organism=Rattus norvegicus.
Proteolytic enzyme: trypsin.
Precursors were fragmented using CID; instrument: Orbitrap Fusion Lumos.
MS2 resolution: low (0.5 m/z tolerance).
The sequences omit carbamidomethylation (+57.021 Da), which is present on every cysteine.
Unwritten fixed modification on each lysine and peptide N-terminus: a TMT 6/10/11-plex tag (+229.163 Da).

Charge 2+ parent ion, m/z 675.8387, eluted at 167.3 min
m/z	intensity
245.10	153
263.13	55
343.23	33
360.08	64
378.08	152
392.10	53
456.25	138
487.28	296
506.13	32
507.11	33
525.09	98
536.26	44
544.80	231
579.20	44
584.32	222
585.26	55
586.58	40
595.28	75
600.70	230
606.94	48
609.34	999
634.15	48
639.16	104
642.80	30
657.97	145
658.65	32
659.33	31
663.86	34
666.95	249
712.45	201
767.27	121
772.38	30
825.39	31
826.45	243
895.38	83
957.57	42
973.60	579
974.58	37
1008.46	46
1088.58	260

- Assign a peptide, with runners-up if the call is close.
  LLQQNFDED
Reliability: 0.99

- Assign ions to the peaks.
  263.13: y2 | 378.08: y3 | 525.09: y4 | 639.16: y5 | 767.27: y6 | 895.38: y7 | 1008.46: y8 | 343.23: b1 | 456.25: b2 | 584.32: b3 | 712.45: b4 | 826.45: b5 | 973.60: b6 | 1088.58: b7 | 245.10: y2-H2O | 360.08: y3-H2O | 507.11: y4-H2O | 666.95: parent-H2O^2 | 585.26: b3 isotope | 974.58: b6 isotope

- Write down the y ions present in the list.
  y2, y3, y4, y5, y6, y7 and y8.

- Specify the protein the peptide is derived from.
  UV excision repair protein RAD23 homolog B (Rad23b, Q4KMA2), residues 407 to 415.